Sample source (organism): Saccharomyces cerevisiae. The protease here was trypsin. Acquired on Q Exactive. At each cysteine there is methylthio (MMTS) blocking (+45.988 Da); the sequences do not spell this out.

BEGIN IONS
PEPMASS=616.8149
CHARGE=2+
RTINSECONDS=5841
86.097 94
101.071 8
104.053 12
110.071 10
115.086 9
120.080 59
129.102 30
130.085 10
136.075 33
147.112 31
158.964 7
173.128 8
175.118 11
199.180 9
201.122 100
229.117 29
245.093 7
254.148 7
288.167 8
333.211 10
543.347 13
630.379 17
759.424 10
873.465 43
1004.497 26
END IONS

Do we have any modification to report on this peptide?
Nope.

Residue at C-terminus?
Residue: lysine (K).

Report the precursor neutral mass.
With 1.00728 as the proton mass, (m/z − 1.00728) × 2 = 1231.615 Da.

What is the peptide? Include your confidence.
DIMNESPISVK [confident, 99%]

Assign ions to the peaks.
imm. L/I at 86.097, imm. M at 104.053, y1-H2O+ at 129.102, y1-NH3+ at 130.085, y1+ at 147.112, a2+ at 201.122, b2+ at 229.117, y3+ at 333.211, y5+ at 543.347, y6+ at 630.379, y7+ at 759.424, y8+ at 873.465, y9+ at 1004.497

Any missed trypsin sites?
It has none.

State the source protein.
Anion/proton exchange transporter GEF1 (GEF1, P37020), residues 686 to 696.

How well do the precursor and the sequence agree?
Computed m/z 616.8132, giving +2.8 ppm error.